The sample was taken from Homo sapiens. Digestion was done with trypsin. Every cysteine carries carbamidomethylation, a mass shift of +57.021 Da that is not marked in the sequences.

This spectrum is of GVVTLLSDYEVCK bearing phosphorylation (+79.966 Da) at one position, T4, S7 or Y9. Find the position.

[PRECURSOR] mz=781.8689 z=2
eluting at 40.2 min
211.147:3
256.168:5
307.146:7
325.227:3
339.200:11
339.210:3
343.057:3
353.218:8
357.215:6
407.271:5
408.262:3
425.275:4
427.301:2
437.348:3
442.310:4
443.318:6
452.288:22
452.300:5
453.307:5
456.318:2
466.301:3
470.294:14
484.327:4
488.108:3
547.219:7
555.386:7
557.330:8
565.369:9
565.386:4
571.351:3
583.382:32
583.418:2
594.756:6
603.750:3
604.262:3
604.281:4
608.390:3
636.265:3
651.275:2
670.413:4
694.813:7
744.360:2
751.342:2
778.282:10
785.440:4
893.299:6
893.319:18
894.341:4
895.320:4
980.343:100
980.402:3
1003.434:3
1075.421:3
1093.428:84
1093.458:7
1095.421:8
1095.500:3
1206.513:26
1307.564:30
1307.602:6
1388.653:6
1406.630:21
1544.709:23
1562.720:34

It is Y9, and not S7, that fits b7 at 670.413, y5 at 778.282 and y6 at 893.319. Evidence: b6 at 583.382, y7 at 980.343 and y8 at 1093.428. Fits Y9. Does not fit T4. With the modification at Y9, the peptide reads GVVTLLSDY(ph)EVCK.

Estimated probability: 0.99
Fragment matches: 980.343 = y7; 1093.428 = y8; 1562.720 = p; 583.382 = b6; 1307.564 = y10; 1206.513 = y9; 452.288 = b5-H2O; 1406.630 = y11; 893.319 = y6; 470.294 = b5; 339.200 = b4-H2O; 778.282 = y5; 565.369 = b6-H2O; 547.219 = y8 2+; 694.813 = y11-H2O 2+; 555.386 = a6; 307.146 = y2; 594.756 = y9-H2O 2+; 357.215 = b4; 256.168 = b3; 670.413 = b7; 785.440 = b8; 488.108 = int. DY(ph)E; 1075.421 = y8-H2O